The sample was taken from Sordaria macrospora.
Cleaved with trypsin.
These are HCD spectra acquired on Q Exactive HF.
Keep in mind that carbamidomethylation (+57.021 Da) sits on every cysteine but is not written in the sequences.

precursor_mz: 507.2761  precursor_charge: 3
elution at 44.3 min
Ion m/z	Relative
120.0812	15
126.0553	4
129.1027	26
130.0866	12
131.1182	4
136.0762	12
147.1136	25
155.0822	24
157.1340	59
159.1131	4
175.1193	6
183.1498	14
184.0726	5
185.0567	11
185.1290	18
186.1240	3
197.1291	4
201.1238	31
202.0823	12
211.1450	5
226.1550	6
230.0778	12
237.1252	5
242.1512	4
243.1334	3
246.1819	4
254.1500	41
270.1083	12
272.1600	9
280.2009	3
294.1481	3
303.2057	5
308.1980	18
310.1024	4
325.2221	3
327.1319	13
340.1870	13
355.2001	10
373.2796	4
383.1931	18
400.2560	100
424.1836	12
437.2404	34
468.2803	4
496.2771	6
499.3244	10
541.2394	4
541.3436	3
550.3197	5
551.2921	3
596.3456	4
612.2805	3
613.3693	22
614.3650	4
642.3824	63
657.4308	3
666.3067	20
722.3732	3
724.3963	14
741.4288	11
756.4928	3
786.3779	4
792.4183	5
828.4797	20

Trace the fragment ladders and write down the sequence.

Precursor record: m/z 507.2761 | charge 3+ | neutral mass 1518.806 Da.

We read the y series from the C-terminus, starting from water plus a proton (19.018):
y1 147.1136: +128.0958 = K
y2 246.1819: +99.0683 = V
y3 303.2057: +57.0238 = G
y4 400.2560: +97.0503 = P
y5 499.3244: +99.0684 = V
y6 613.3693: +114.0449 = N
y7 741.4288: +128.0595 = Q
Taking the last y ion from MH+ leaves 778.38 = a gap, left open

The b-ion series, read from the N-terminus, with a start of 1.007 (one proton):
b2 230.0778: +229.0705 = tentatively D + N, order unknown
b3 327.1319: +97.0541 = P
b4 424.1836: +97.0517 = P
b6 666.3067: +242.1231 = tentatively E + L/I, or K + N, order unknown

Across the two ladders, b 666.3067 to the complement of y 741.4288: 113.09 = L/I

Putting the steps together: [gap 229.0705]PP[gap 242.1231]LQNVPGVK. This is not a full sequence. I and L are not distinguished.

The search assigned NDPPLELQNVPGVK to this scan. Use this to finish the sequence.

ND accounts for the 229.0705 gap (calc. 229.070).
LE accounts for the 242.1231 gap (calc. 242.127).
Whole peptide: calculated 1518.804 Da, measured 1518.806.

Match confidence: 99%
Annotation: 147.1136 [y1] | 246.1819 [y2] | 303.2057 [y3] | 400.2560 [y4] | 499.3244 [y5] | 613.3693 [y6] | 741.4288 [y7] | 230.0778 [b2] | 327.1319 [b3] | 424.1836 [b4] | 666.3067 [b6] | 129.1027 [y1-H2O] | 130.0866 [y1-NH3] | 596.3456 [y6-NH3] | 724.3963 [y7-NH3] | 310.1024 [b3-NH3] | 202.0823 [a2] | 254.1500 [int(VPG)] | 308.1980 [int(PPL)] | 340.1870 [int(PLE)] | 437.2404 [int(PPLE)]
Further peaks fit a co-eluting peptide: AISVPGDLLK, charge 2, m/z 506.81; its peaks: 185.1290 [b2] | 272.1600 [b3] | 373.2796 [y3] | 468.2803 [b5] | 642.3824 [y6] | 828.4797 [y8]